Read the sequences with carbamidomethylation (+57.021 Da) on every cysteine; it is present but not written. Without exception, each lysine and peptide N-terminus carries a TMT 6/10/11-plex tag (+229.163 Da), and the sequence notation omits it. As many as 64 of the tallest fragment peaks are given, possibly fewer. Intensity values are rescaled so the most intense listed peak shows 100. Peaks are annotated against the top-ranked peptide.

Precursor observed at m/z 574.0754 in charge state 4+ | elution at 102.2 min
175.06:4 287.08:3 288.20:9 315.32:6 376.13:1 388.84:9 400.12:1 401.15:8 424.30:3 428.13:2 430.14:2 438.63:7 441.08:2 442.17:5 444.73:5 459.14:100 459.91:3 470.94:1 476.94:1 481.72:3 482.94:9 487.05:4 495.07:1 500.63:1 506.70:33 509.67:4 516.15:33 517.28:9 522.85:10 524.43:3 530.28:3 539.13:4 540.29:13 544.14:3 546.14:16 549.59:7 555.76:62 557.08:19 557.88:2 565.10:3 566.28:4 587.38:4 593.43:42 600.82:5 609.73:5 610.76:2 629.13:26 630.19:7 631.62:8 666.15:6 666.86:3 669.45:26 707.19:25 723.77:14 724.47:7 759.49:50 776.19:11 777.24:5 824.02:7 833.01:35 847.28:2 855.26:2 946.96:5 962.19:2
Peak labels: 175.06 [y1+] | 288.20 [y2+] | 388.84 [y6++] | 401.15 [y3+] | 424.30 [y7++] | 481.72 [y8++] | 516.15 [y4+] | 517.28 [y4+ isotope] | 522.85 [b5++] | 566.28 [b6++] | 587.38 [b1+] | 609.73 [b7++] | 629.13 [y5+] | 630.19 [y5+ isotope] | 723.77 [b9++] | 759.49 [b10++] | 776.19 [y6+] | 777.24 [y6+ isotope] | 833.01 [b11++] | 946.96 [b13++]
Match: KNDEVSSLDAFLDLIR (0.99)
Molecular formula: C96[13C]8H171N23[15N]2O32
Precursor error: -0.3 ppm
Intensity explained: 36%
Cleavages seen: 12 of 15
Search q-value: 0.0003
From protein: Excitatory amino acid transporter 2 (Slc1a2, P43006)
Position in protein: 158-173
Organism: Mus musculus

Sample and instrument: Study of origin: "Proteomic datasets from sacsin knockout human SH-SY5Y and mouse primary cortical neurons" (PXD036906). Derived from Mus musculus. Cleaved with trypsin. The data were collected using CID fragmentation. Fragment tolerance: 0.5 m/z.